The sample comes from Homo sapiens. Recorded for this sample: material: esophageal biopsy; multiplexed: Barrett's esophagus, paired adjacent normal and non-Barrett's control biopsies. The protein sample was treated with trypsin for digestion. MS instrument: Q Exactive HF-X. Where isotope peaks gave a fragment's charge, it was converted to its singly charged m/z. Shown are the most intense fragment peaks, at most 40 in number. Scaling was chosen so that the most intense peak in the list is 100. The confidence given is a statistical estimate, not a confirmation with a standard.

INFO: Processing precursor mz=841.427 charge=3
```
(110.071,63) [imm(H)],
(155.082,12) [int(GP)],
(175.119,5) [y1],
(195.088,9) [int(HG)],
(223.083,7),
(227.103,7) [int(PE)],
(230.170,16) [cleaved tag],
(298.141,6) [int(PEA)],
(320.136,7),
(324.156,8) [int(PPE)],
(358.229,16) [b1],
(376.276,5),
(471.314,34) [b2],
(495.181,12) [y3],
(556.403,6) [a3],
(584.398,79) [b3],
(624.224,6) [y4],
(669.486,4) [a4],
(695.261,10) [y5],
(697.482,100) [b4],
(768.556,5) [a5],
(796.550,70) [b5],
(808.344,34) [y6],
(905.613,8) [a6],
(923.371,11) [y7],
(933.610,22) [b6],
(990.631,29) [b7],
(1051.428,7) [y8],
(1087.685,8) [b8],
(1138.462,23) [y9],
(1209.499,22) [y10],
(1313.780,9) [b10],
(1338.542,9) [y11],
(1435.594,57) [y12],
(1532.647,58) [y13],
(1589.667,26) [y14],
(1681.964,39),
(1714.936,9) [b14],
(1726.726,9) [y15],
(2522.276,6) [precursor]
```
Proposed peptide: (tmt)-QLIIVHGPPEASQDLAEC(cam)C(cam)R
Estimated probability: 99%
Other possibilities: -
Modifications: a TMT 6/10/11-plex tag on the N-terminus, carbamidomethylation on C18 and carbamidomethylation on C19 | Share of listed intensity explained: 93% | Bond coverage: 18 of 19 | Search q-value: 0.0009 | Observed mass: 2521.259 Da | Residues the ladder does not order: none